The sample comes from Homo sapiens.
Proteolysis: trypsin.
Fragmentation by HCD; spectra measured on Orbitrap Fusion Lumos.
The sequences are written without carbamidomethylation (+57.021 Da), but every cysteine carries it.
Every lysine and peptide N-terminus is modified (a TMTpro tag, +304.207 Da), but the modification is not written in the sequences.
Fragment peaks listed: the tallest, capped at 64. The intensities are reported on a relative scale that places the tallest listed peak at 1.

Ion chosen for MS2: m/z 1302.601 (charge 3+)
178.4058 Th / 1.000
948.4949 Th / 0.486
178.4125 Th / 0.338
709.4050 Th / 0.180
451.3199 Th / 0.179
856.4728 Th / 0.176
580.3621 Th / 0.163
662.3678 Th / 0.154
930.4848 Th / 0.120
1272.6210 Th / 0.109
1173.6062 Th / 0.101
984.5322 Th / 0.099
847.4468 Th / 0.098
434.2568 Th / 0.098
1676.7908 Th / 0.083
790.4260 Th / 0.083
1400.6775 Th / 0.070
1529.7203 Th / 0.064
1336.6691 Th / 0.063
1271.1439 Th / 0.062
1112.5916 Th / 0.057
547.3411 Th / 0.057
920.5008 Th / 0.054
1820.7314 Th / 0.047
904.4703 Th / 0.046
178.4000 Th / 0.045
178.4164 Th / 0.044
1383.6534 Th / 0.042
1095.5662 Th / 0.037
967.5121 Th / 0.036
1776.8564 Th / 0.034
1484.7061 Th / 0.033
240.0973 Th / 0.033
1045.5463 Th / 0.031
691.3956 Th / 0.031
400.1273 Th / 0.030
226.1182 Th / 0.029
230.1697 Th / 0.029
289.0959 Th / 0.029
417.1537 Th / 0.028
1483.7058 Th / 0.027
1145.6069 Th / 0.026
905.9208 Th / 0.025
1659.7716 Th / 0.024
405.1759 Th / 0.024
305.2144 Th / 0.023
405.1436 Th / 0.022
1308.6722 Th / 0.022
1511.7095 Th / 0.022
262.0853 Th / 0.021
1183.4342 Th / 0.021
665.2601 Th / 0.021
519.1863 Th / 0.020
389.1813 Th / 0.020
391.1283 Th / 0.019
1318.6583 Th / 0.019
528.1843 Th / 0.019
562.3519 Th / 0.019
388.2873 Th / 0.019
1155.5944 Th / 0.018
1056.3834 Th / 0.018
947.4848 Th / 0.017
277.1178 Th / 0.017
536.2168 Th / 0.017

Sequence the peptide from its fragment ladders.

Precursor m/z = 1302.601, charge = 3+, neutral mass = 3904.781 Da.

The y ladder begins at 19.018 (water plus a proton) and is read from the C-terminus:
y1 451.3199: +432.3021 = K(+304.21)
y2 580.3621: +129.0422 = E
y3 709.4050: +129.0429 = E
y4 856.4728: +147.0678 = F
y5 984.5322: +128.0594 = Q
y6 1112.5916: +128.0594 = Q
y7 1272.6210: +160.0294 = C(+57.02)
y8 1400.6775: +128.0565 = Q
y9 1529.7203: +129.0428 = E
y10 1676.7908: +147.0705 = F
MH+ minus the last y ion: 2229.00 = a stretch of undetermined residues

b series, N-terminal residue first, counted from a proton (1.007):
b1 434.2568: +433.2495 = E with the terminal +304.21
b2 547.3411: +113.0843 = L/I
b3 662.3678: +115.0267 = D
b4 790.4260: +128.0582 = Q
b5 847.4468: +57.0208 = G
b6 948.4949: +101.0481 = T
b7 1045.5463: +97.0514 = P
b8 1173.6062: +128.0599 = Q
b9 1336.6691: +163.0629 = Y
b10 1483.7058: +147.0367 = M(+15.99)

From b 1483.7058, y 1676.7908 and the neutral mass: 746.30 = a stretch of undetermined residues

From these steps alone: ELDQGTPQYM(ox)[746.30 Da]FEQCQQFEEK. Each L may be isoleucine.

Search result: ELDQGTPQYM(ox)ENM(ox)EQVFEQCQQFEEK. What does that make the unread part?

746.30 Da is ENM(ox)EQV, whose residues add up to 746.291.
Its calculated mass is 3904.773 Da, and the precursor gives 3904.781.

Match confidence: 0.99
Interpreted peaks:
948.4949 → b6
709.4050 → y3
451.3199 → y1
856.4728 → y4
580.3621 → y2
662.3678 → b3
930.4848 → b6-H2O
1272.6210 → y7
1173.6062 → b8
984.5322 → y5
847.4468 → b5
434.2568 → b1
1676.7908 → y10
790.4260 → b4
1400.6775 → y8
1529.7203 → y9
1336.6691 → b9
1112.5916 → y6
547.3411 → b2
920.5008 → a6
1383.6534 → y8-NH3
1095.5662 → y6-NH3
967.5121 → y5-NH3
1484.7061 → b10 isotope
1045.5463 → b7
691.3956 → y3-H2O
226.1182 → PQ internal
289.0959 → QC internal
417.1537 → QCQ internal
1483.7058 → b10
1145.6069 → a8
1659.7716 → y10-NH3
405.1759 → FEQ internal
305.2144 → intact tag
405.1436 → M(ox)EQ internal
1308.6722 → a9
1511.7095 → y9-H2O
262.0853 → NM(ox) internal
665.2601 → PQYM(ox)E internal
519.1863 → NM(ox)EQ internal
389.1813 → PQY internal
391.1283 → M(ox)EN internal
1318.6583 → b9-H2O
562.3519 → y2-H2O
1155.5944 → b8-H2O
277.1178 → FE internal
536.2168 → PQYM(ox) internal